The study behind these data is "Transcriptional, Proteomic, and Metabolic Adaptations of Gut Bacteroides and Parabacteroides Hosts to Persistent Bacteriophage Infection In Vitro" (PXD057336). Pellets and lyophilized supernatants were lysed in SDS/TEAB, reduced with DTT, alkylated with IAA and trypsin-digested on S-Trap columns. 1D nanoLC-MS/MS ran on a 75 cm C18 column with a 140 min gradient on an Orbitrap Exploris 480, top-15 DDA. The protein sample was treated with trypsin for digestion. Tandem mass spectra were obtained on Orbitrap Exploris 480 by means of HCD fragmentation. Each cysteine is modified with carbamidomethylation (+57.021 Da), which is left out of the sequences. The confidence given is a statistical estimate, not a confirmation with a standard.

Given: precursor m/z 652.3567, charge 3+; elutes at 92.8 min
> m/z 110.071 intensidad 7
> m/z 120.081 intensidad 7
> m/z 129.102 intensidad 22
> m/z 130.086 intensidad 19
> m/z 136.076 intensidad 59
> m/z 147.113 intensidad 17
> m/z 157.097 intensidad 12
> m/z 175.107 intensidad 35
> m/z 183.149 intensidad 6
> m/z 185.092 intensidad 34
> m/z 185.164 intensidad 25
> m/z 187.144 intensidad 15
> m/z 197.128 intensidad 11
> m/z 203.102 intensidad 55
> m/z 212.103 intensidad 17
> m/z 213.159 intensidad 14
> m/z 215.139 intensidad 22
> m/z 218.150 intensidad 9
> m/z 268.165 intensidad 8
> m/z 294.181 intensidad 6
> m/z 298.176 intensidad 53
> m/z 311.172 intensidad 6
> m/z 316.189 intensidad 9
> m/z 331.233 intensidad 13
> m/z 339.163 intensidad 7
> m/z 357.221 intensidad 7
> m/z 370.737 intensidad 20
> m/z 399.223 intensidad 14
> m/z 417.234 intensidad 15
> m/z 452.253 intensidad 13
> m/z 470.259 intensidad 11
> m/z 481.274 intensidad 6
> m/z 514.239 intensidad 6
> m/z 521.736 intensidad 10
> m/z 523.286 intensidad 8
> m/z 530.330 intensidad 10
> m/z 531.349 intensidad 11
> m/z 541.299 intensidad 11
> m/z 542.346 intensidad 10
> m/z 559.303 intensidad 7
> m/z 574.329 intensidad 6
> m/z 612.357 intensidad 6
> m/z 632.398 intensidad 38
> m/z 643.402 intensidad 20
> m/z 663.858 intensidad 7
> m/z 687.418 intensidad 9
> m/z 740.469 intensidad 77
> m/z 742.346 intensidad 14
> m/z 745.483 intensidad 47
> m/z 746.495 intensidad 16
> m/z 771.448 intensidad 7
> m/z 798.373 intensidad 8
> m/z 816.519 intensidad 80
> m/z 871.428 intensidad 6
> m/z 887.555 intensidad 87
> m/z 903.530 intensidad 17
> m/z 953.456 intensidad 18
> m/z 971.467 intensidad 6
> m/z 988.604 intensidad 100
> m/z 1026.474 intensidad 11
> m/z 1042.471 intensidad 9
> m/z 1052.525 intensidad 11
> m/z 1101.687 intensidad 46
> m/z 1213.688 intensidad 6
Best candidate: IVGDEVEPNVYPIAQALK, 99%
Monoisotopic mass: 1954.0411 Da
Matched intensity: 26%
Backbone bonds with an ion: 8 of 17
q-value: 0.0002
Residues the ladder does not order: I1-V2, G3-E7, P8-N9, P12-I13, A14-Q15, A16-L17
Peak annotations: {"y1-H2O": 129.102, "y1-NH3": 130.086, "Imm-Y": 136.076, "y1": 147.113, "a2": 185.164, "b2": 213.159, "internal PNV": 311.172, "y3": 331.233, "y7++": 370.737, "internal PIAQA": 481.274, "y5": 530.330, "y7": 740.469, "y8": 903.530, "b9": 953.456, "b10": 1052.525, "y11": 1213.688}
Looks chimeric with: TTLTAAITTVLAK, 2+, precursor 652.39. Ions: b2 203.102, y2 218.150, b3 316.189, b4 417.234, y5 531.349, y6 632.398, y7 745.483, y8 816.519, y9 887.555, y10 988.604, y11 1101.687